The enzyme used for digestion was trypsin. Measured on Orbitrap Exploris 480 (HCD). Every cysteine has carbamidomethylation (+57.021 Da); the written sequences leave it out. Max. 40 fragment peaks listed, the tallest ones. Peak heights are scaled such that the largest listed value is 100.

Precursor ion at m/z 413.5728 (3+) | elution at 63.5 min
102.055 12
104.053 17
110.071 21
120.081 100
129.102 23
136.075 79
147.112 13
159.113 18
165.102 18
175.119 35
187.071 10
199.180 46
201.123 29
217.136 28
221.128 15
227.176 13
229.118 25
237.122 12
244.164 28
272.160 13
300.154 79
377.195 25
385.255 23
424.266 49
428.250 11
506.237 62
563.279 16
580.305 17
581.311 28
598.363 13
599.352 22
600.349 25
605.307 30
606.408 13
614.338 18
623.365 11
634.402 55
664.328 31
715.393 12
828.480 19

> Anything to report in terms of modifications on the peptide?
None.

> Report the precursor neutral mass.
The m/z less the proton mass (1.00728), all multiplied by 3, is 1237.697 Da.

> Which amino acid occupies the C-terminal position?
That is arginine (R).

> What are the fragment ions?
102.055 immonium E, 104.053 immonium M, 175.119 y1, 300.154 int. VEA, 377.195 y3, 424.266 b4, 506.237 y4, 605.307 y5, 606.408 a6, 634.402 b6

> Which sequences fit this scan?
RPIGPLVEAMR
How sure: firm